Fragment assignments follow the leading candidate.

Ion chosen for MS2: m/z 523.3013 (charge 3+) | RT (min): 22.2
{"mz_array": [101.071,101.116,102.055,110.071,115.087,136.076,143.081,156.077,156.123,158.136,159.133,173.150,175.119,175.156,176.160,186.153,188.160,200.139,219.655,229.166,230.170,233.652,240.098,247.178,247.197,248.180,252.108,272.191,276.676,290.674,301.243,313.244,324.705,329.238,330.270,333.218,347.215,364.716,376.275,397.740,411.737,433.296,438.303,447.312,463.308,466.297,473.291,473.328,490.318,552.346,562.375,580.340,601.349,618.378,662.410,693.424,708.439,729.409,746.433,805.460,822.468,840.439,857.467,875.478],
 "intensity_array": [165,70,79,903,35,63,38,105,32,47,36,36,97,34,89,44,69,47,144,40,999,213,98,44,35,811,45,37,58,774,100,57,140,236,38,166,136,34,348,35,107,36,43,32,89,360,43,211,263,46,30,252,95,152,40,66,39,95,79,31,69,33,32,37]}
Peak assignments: 101.07 (imm(Q)); 102.06 (imm(E)); 110.07 (imm(H)); 230.17 (whole tag); 233.65 (b2 2+); 252.11 (int HN); 290.67 (b3 2+); 301.24 (a1); 329.24 (b1); 347.22 (b4 2+); 376.28 (y1); 411.74 (b5 2+); 438.30 (a2); 466.30 (b2); 473.29 (y2-NH3); 490.32 (y2); 552.35 (a3); 580.34 (b3); 601.35 (y3-NH3); 618.38 (y3); 693.42 (b4); 729.41 (y4-NH3); 746.43 (y4); 822.47 (b5); 857.47 (y5-H2O); 875.48 (y5)
Match: (tmt)-VHNLEQQNK(tmt) - confident, 99%
Formula: C62[13C]8H116N18[15N]2O20
Monoisotopic mass: 1566.8884 Da
Mass error: -4.0 ppm
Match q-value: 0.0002
Protein: Neuronal intermediate filament family member 1 (neff1, I3KFU7)
Protein's organism: Oreochromis niloticus
Neutral mass: 1566.882 Da
Order taken from the database: none

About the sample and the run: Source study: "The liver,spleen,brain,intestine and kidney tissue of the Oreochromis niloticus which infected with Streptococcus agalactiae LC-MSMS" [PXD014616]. Taxonomy: Oreochromis niloticus niloticus. Experimental condition: fraction: 10. Proteolytic enzyme: trypsin. Recorded with HCD fragmentation (instrument: Q Exactive).